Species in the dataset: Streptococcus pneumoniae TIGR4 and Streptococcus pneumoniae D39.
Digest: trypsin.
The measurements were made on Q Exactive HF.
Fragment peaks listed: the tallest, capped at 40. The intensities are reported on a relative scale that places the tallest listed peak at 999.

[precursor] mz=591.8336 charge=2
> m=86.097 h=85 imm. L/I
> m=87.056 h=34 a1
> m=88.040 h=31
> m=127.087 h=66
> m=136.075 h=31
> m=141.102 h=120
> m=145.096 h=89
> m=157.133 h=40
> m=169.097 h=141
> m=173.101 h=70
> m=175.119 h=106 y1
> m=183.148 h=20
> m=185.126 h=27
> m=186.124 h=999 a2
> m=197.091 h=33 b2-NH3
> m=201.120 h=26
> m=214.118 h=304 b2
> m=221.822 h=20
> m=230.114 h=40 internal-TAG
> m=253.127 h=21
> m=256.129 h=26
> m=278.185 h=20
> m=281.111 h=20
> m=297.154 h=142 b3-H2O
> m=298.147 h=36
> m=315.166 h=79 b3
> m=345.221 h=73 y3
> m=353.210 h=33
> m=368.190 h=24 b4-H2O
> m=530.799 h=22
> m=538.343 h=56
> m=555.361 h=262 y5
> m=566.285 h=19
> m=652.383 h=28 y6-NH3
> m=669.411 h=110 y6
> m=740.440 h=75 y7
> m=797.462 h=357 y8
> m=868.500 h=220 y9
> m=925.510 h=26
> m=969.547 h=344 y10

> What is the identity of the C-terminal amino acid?
Arginine, R.

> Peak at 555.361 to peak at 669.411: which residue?
Gap of 114.050 observed, consistent with residue mass 114.043 for asparagine (N).

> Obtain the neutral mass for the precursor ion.
Neutral mass: 1181.653 Da; formula: (m/z − 1.00728) × 2.

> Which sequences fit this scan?
NVTAGANPIGIR
Confidence: high, 99%

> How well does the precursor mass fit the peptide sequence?
Taking 591.8331 as the calculated m/z, the error equals +0.8 ppm.